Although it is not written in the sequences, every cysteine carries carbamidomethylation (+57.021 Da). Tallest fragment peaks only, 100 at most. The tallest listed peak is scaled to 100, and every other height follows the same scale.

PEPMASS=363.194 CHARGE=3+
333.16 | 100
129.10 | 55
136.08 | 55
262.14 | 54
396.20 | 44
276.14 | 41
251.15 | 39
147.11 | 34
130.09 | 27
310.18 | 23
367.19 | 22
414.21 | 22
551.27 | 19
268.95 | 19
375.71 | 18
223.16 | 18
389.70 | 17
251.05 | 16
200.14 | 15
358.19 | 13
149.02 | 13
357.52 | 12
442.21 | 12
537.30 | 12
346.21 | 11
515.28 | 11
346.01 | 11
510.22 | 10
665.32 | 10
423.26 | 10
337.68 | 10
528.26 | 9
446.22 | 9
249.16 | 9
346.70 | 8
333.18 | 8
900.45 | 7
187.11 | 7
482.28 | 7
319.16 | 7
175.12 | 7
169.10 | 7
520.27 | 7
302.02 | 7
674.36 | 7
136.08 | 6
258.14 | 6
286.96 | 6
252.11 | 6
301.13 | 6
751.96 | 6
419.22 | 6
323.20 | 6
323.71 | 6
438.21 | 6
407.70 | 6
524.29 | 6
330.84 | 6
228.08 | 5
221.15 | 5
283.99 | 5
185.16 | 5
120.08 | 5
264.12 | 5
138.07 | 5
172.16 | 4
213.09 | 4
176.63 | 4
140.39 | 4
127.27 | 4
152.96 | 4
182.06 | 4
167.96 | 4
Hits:
1. HLYHNLYK (confident)
Modifications: none
Elemental formula: C52H74N14O12
Calculated mass: 1086.5611 Da
Explained intensity: 57%
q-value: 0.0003
From protein: Large ribosomal subunit protein eL19 (RPL19A, A0A1D8PK40)
Measured neutral mass: 1086.560 Da
Peak identities:
147.11  y1
310.18  y2
423.26  y3
537.30  y4
674.36  y5
337.68  y5^2
419.22  y6^2
251.15  b2
414.21  b3
551.27  b4
276.14  b4^2
665.32  b5
333.16  b5^2
389.70  b6^2
129.10  y1-H2O
130.09  y1-NH3
520.27  y4-NH3
396.20  b3-H2O
223.16  a2
357.52  precursor-NH3^3
252.11  internal HN
301.13  internal YH
528.26  internal LYHN
136.08  immonium Y

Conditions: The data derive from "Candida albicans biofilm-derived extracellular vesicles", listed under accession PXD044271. Source organism: Candida albicans. Conditions of this sample: strain: SC5314; material: biofilm-derived extracellular vesicles; medium: RPMI 1640 with HEPES; time: 48 h biofilm growth. The protein sample was treated with trypsin for digestion. These spectra were measured on Q Exactive HF.